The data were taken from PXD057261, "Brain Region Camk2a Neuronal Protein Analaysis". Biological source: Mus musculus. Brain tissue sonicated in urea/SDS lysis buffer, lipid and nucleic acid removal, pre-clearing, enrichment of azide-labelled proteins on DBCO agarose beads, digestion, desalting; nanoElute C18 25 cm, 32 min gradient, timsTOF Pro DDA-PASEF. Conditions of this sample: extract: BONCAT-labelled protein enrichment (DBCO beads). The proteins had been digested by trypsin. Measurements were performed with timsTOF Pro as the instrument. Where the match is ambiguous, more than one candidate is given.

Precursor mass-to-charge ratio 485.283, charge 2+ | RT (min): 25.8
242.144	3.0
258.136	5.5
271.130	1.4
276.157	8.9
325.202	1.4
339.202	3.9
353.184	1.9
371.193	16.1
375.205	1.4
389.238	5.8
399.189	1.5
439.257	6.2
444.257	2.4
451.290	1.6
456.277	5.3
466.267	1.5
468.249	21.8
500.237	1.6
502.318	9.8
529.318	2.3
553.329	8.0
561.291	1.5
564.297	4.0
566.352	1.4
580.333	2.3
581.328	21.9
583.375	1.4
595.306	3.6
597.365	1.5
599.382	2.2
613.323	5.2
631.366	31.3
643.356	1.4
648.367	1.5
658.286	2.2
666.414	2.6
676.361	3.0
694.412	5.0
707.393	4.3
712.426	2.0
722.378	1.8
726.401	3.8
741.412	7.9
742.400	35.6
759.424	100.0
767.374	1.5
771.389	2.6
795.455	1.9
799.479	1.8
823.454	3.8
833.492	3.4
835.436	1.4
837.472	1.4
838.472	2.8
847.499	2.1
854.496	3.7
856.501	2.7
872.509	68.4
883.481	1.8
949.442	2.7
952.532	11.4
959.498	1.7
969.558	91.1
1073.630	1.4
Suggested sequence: PLQELIEK 99%
Modifications: none
Chemical formula: C44H76N10O14
Calculated mass: 968.5542 Da
Explained intensity: 79%
Fragment ions:
m/z 276.157: y2
m/z 339.202: b3
m/z 353.184: internal-LQE-H2O
m/z 371.193: internal-LQE
m/z 389.238: y3
m/z 468.249: b4
m/z 502.318: y4
m/z 564.297: b5-NH3
m/z 581.328: b5
m/z 631.366: y5
m/z 666.414: a6
m/z 694.412: b6
m/z 741.412: y6-H2O
m/z 742.400: y6-NH3
m/z 759.424: y6
m/z 795.455: a7
m/z 823.454: b7
m/z 854.496: y7-H2O
m/z 872.509: y7
m/z 969.558: parent